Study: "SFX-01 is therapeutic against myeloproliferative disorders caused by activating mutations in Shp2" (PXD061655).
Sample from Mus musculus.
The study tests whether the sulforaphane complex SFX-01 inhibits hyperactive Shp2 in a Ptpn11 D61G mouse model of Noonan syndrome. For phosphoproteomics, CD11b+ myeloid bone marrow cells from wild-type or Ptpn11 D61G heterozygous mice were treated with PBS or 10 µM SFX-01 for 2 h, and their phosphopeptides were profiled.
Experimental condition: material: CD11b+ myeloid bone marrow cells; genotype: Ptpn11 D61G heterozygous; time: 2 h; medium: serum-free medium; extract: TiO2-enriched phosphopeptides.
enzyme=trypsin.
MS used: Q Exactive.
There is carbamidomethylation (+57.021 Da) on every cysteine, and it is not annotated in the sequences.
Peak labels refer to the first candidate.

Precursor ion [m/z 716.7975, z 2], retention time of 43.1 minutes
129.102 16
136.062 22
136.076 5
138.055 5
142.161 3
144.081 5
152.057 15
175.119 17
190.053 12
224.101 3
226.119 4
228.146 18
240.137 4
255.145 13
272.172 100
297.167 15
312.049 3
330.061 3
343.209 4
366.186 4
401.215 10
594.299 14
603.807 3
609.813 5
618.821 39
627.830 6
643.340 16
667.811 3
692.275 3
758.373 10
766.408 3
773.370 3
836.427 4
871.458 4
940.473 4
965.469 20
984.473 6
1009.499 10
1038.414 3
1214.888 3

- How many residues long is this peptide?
  Residue count: 11.

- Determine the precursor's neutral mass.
  It comes to 1431.580 Da, via (m/z − 1.00728) × 2.

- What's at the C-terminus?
  Arginine, i.e. R.

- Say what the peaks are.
  175.119 → y1
272.172 → y2
401.215 → y3
643.340 → y5
758.373 → y6
871.458 → y7
228.146 → b2
255.145 → y2-NH3
940.473 → y8-H3PO4
297.167 → b3-H3PO4
692.275 → b6-H3PO4
667.811 → precursor-H3PO4++

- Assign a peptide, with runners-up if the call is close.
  {"RAS(+79.97)S(+79.97)LDLEEPR": "99%"}

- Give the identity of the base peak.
  The signal at m/z 272.172 corresponds to y2, namely the last 2 residues (PR), charge 1+.